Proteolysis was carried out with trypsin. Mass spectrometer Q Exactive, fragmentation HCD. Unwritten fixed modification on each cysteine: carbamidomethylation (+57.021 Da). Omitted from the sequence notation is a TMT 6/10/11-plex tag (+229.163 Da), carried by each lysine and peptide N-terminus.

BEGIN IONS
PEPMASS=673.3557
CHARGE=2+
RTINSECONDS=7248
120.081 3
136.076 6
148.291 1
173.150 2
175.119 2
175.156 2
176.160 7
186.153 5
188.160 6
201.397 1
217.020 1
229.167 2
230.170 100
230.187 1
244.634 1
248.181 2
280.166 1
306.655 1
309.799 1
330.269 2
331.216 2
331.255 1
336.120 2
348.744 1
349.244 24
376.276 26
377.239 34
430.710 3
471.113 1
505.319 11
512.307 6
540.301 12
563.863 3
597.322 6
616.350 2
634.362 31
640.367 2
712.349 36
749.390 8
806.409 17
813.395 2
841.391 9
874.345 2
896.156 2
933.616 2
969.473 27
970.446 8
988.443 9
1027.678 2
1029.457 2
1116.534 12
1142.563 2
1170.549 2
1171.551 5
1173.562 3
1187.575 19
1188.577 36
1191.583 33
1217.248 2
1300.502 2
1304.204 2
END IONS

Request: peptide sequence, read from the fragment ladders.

In neutral form, the 2+ precursor at m/z 673.3557 has a mass of 1344.697 Da.

Starting from water plus a proton (19.018), the y series reads from the C-terminus:
y1 376.276: +357.258 = K(+229.16)
y2 505.319: +129.043 = E
y3 634.362: +129.043 = E
y4 749.390: +115.028 = D
y5 806.409: +57.019 = G
y6 969.473: +163.064 = Y
From the end of the y ladder to the whole peptide (MH+): 376.23 = F with the terminal +229.16

b series, N-terminal residue first, counted from a proton (1.007):
b1 377.239: +376.232 = F with the terminal +229.16
b2 540.301: +163.062 = Y
b3 597.322: +57.021 = G
b4 712.349: +115.027 = D
b5 841.391: +129.042 = E
Final b -> MH+ less water: 486.30 = a gap, perhaps E + K(+229.16)

The match is the peptide FYGDEEK. Its calculated mass is 1344.697 Da.

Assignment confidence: 99%
Labelled peaks: 120.081: F immonium | 136.076: Y immonium | 230.170: intact tag | 336.120: internal YGD | 349.244: a1 | 376.276: y1 | 377.239: b1 | 505.319: y2 | 512.307: a2 | 540.301: b2 | 597.322: b3 | 616.350: y3-H2O | 634.362: y3 | 712.349: b4 | 749.390: y4 | 806.409: y5 | 813.395: a5 | 841.391: b5 | 969.473: y6